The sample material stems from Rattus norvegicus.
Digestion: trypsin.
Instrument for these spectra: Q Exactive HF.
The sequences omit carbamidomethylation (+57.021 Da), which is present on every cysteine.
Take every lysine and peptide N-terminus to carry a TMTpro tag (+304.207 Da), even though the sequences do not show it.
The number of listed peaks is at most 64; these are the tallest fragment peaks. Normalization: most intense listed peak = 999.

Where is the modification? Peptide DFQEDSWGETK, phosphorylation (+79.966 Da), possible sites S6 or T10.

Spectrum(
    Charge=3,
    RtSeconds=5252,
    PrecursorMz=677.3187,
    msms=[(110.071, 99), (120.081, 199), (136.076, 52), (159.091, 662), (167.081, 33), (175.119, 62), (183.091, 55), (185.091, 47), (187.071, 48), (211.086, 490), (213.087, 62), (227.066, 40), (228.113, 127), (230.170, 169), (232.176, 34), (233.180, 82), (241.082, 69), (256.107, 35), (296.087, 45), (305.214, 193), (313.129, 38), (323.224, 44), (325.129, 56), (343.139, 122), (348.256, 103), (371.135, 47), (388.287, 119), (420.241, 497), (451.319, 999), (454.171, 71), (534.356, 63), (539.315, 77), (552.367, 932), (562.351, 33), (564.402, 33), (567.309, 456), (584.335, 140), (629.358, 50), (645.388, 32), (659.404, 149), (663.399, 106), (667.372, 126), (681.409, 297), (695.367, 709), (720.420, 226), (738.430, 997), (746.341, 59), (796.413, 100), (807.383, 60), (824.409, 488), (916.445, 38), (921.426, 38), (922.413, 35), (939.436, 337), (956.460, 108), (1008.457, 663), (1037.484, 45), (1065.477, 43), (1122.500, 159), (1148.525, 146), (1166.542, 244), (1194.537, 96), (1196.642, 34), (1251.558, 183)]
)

The assignment to S6 agrees with y(2) at 552.367, y(3) at 681.409 and y(4) at 738.430, while the assignment to T10 does not. Assigned site S6: DFQEDS[Phospho]WGETK.

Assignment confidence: high
Peak assignments: 451.32 is y(1) | 552.37 is y(2) | 681.41 is y(3) | 738.43 is y(4) | 420.24 is b(1) | 567.31 is b(2) | 695.37 is b(3) | 824.41 is b(4) | 939.44 is b(5) | 534.36 is y(2)-H2O | 663.40 is y(3)-H2O | 720.42 is y(4)-H2O | 807.38 is b(4)-NH3 | 921.43 is b(5)-H2O | 922.41 is b(5)-NH3 | 1008.46 is b(6)-H3PO4 | 1194.54 is b(7)-H3PO4 | 1251.56 is b(8)-H3PO4 | 539.32 is a(2) | 667.37 is a(3) | 796.41 is a(4) | 187.07 is int GE | 120.08 is imm. F | 159.09 is imm. W | 305.21 is tag ion